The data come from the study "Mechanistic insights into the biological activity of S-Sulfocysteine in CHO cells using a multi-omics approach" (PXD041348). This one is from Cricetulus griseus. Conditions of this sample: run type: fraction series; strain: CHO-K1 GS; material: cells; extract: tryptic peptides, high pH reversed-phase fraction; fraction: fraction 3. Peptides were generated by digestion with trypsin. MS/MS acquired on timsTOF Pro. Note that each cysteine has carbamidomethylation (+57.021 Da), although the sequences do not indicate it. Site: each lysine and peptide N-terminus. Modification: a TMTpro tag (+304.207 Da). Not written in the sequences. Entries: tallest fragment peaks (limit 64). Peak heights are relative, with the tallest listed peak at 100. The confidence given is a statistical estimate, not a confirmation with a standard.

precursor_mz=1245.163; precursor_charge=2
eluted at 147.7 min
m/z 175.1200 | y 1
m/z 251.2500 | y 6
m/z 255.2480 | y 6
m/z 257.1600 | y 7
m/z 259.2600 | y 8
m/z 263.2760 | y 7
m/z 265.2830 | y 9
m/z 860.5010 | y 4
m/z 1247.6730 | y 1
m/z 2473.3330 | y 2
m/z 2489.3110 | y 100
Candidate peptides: {"EVEVVPSNMWGGQGLLGASVR": 0.60, "other": 0.40}
Measured neutral mass: 2488.311 Da
Peak annotations:
m/z 175.1200 | y 1 | annotation y1+
m/z 251.2500 | y 6 | annotation ?
m/z 255.2480 | y 6 | annotation ?
m/z 257.1600 | y 7 | annotation y2-NH3+
m/z 259.2600 | y 8 | annotation ?
m/z 263.2760 | y 7 | annotation ?
m/z 265.2830 | y 9 | annotation ?
m/z 860.5010 | y 4 | annotation b5+
m/z 1247.6730 | y 1 | annotation ?
m/z 2473.3330 | y 2 | annotation ?
m/z 2489.3110 | y 100 | annotation parent+